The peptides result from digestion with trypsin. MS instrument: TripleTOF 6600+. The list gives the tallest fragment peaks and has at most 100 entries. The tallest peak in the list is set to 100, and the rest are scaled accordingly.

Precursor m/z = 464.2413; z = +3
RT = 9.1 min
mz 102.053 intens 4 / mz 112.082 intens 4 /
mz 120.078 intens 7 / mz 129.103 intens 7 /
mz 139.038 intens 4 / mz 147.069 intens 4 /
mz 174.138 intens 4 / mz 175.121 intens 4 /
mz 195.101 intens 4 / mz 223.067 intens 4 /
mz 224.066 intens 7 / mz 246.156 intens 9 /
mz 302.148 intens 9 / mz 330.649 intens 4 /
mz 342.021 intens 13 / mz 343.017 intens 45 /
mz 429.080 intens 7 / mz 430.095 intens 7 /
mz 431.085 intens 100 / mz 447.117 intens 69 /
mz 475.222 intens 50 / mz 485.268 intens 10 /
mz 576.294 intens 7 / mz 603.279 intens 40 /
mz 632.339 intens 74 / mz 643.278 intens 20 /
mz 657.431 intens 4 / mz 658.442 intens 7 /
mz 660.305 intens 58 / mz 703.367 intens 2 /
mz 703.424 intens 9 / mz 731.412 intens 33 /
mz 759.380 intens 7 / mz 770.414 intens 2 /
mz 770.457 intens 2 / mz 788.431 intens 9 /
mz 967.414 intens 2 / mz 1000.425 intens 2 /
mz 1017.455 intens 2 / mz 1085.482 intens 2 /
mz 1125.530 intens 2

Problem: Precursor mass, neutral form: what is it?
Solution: 1389.702 Da = 3 × (m/z − 1.00728).

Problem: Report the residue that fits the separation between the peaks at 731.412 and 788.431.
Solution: Gap: 57.019 | Match: glycine (G) | Residue mass: 57.021

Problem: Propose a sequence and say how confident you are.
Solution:
- KIEGGFVGQNDAR [99%]

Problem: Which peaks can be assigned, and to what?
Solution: 120.078 -> immonium F | 175.121 -> y1 | 246.156 -> y2 | 302.148 -> y5 2+ | 475.222 -> y4 | 485.268 -> b5 | 603.279 -> y5 | 632.339 -> b6 | 643.278 -> y6-NH3 | 660.305 -> y6 | 731.412 -> b7 | 759.380 -> y7 | 770.414 -> b8-H2O | 788.431 -> b8

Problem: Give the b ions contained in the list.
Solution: b5, b6, b7 and b8.

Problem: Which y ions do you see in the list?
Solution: y1, y2, y4, y5, y6 and y7.

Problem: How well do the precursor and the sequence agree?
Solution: The error is +1.4 ppm, given a calculated m/z of 464.2406.

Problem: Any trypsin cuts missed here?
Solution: Cleavage did not occur after K1; the total is 1.